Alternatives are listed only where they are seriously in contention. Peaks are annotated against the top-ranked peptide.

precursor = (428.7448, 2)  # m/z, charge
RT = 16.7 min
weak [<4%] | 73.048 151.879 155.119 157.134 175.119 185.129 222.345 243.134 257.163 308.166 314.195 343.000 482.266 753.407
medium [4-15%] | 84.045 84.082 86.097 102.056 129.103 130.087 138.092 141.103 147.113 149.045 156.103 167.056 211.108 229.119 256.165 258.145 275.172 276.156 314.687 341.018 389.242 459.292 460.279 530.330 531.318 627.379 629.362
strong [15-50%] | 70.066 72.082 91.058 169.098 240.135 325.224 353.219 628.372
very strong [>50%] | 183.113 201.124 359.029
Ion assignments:
| m/z | ion |
|---|---|
| 147.113 | y1 +K |
| 276.156 | y2 +Q[Deamidated] |
| 389.242 | y3 +I |
| 460.279 | y4 +A |
| 531.318 | y5 +A |
| 628.372 | y6 +P |
| 314.687 | y6++ |
| 229.119 | b2 +EV |
| 129.103 | y1-H2O |
| 130.087 | y1-NH3 |
| 258.145 | y2-H2O |
| 211.108 | b2-H2O |
| 308.166 | b3-H2O |
| 102.056 | a1 |
| 201.124 | a2 |
| 141.103 | int PA-CO |
| 157.134 | int AI-CO |
| 169.098 | int PA |
| 185.129 | int AI |
| 240.135 | int PAA |
| 243.134 | int IQ[Deamidated] |
| 256.165 | int AAI |
| 353.219 | int PAAI |
| 482.266 | int PAAIQ[Deamidated] |
| 70.066 | Imm-P |
| 72.082 | Imm-V |
| 84.045 | Imm-E-H2O |
| 84.082 | Imm-K-NH3 |
| 86.097 | Imm-L/I |
Sequence: EVPAAIQ[Deamidated]K
Assignment confidence: good, 90%
Modifications: deamidation on Q7 | Precursor error: +5.7 ppm | Backbone bonds with an ion: 6 of 7 | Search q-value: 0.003 | Precursor neutral mass: 855.475 Da | Residues whose order the peaks leave open: E1-V2

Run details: Peptides were generated by digestion with trypsin. Fragmented using HCD.